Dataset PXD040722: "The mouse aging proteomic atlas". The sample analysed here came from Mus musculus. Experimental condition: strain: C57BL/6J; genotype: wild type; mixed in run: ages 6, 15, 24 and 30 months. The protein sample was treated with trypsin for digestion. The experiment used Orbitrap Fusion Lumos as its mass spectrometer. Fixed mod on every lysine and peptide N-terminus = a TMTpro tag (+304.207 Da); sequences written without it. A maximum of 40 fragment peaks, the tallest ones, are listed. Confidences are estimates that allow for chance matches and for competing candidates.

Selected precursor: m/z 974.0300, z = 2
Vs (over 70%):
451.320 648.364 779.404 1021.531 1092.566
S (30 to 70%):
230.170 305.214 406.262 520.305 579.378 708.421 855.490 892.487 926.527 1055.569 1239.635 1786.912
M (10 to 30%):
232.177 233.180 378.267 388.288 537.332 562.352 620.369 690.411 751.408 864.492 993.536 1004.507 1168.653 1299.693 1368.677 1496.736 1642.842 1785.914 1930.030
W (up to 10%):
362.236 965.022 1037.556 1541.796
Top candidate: TNQMLEAFEQK - almost certain, 99%
Formula: C73[13C]14H141N17[15N]4O26S | Matched intensity: 84% | Bond coverage: 10 of 10 | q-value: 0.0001 | Protein: N-acetylneuraminate lyase (Npl, Q9DCJ9) | Species: Mus musculus
Fragment annotation: y1 (451.320); y2 (579.378); y3 (708.421); y4 (855.490); y5 (926.527); y6 (1055.569); y7 (1168.653); y8 (1299.693); y10 (1541.796); b1 (406.262); b2 (520.305); b3 (648.364); b4 (779.404); b5 (892.487); b6 (1021.531); b7 (1092.566); b8 (1239.635); b9 (1368.677); b10 (1496.736); y2-NH3 (562.352); y3-H2O (690.411); y6-H2O (1037.556); b6-NH3 (1004.507); a1 (378.267); a3 (620.369); a4 (751.408); a5 (864.492); a6 (993.536); precursor-H2O^2 (965.022); whole tag (305.214)